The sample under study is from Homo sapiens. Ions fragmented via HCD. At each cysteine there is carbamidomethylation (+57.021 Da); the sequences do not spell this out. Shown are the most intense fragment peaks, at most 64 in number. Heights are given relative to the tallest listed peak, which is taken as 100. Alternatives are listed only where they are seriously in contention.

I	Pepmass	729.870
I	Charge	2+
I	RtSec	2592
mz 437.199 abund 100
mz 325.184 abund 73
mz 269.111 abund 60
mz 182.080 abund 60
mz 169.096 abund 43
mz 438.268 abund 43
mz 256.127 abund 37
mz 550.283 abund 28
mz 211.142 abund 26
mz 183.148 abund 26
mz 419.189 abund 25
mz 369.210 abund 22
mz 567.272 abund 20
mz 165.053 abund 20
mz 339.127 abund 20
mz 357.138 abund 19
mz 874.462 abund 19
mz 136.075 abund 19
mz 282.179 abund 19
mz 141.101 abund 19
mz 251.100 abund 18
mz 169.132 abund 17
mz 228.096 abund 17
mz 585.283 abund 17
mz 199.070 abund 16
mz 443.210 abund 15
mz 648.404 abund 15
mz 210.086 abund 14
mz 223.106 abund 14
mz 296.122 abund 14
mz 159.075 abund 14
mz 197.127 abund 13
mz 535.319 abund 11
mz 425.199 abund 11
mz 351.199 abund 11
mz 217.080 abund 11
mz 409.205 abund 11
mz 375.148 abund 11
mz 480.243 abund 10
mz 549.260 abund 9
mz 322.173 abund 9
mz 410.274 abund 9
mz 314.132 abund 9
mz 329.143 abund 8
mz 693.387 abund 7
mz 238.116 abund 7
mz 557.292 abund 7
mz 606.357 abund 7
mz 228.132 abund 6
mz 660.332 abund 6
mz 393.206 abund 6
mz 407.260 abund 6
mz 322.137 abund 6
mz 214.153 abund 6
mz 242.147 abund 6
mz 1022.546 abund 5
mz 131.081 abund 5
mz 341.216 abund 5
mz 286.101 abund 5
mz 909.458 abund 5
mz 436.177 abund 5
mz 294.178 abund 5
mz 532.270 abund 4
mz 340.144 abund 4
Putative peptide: ASSEPLPVQLPASY (prob. 99%)
Mods: none
Elemental formula: C66H103N15O22
Cleavages seen: 8 of 13
Protein's organism: Homo sapiens
Fragment ions: a(2)+ 131.081; imm. Y 136.075; PA-CO internal 141.101; b(2)+ 159.075; PA internal 169.096; PV-CO internal 169.132; y(1)+ 182.080; PL-CO internal 183.148; PV internal 197.127; SE-H2O internal 199.070; PL internal 211.142; QL-CO internal 214.153; SE internal 217.080; b(3)-H2O+ 228.096; VQ internal 228.132; PAS-H2O internal 238.116; QL internal 242.147; y(2)-H2O+ 251.100; PAS internal 256.127; y(2)+ 269.111; LPA internal 282.179; SEP-H2O internal 296.122; SEP internal 314.132; y(3)-H2O+ 322.137; PVQ internal 325.184; y(3)+ 340.144; VQL internal 341.216; b(4)-H2O+ 357.138; LPAS internal 369.210; b(4)+ 375.148; PLPV internal 407.260; y(4)-H2O+ 419.189; y(4)+ 437.199; LPVQ internal 438.268; y(5)-H2O+ 532.270; PLPVQ internal 535.319; y(5)+ 550.283; a(6)+ 557.292; b(6)-H2O+ 567.272; b(6)+ 585.283; PVQLPA internal 606.357; PLPVQL internal 648.404; y(6)-H2O+ 660.332; y(8)+ 874.462; b(9)+ 909.458; b(10)+ 1022.546